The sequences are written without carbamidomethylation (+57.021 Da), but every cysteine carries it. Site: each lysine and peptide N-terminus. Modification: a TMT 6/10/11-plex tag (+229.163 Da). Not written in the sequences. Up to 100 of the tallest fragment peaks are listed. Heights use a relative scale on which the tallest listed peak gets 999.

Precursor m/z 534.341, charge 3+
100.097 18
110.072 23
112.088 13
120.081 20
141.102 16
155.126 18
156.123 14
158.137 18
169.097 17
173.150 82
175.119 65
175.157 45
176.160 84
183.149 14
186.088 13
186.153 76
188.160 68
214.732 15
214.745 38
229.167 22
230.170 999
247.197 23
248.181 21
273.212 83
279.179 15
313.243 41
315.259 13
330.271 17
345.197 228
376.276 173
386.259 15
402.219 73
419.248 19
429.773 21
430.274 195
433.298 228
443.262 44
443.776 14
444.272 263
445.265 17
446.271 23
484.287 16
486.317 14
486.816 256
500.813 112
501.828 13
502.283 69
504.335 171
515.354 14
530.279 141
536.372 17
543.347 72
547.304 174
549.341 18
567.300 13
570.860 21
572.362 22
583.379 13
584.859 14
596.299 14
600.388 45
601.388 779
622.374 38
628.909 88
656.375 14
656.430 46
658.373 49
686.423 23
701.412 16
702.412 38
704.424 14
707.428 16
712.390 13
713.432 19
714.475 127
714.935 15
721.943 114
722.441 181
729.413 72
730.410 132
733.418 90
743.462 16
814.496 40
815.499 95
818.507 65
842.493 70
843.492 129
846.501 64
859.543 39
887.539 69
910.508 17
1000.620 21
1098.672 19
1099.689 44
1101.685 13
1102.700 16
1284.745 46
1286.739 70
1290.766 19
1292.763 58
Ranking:
- DGQKLPAGK	0.99
Mods: only the fixed ones | Elemental formula: C63[13C]12H128N15[15N]3O19 | Calculated monoisotopic mass: 1599.9917 Da | Share of listed intensity explained: 52% | Bonds covered: 8 of 8 | Protein: Titin (Ttn, A2ASS6) | Species: Mus musculus | Neutral mass: 1600.001 Da | Order not fixed by the main ion series: none
Peak labels: tag ion (230.170); b1 (345.197); y1 (376.276); b2 (402.219); y2 (433.298); b4²⁺ (444.272); b5²⁺ (500.813); a3 (502.283); y3 (504.335); b3 (530.279); y6²⁺ (536.372); GQK internal (543.347); b6²⁺ (549.341); y4-H2O (583.379); b7²⁺ (584.859); y4 (601.388); y8²⁺ (628.909); GQKL internal (656.430); y5 (714.475); a4 (859.543); b4 (887.539); b5 (1000.620)

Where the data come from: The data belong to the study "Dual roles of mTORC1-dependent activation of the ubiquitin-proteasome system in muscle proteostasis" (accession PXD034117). Organism of origin: Mus musculus. Experimental condition: material: skeletal muscle. Digestion enzyme: trypsin. The measurements were made on Q Exactive HF.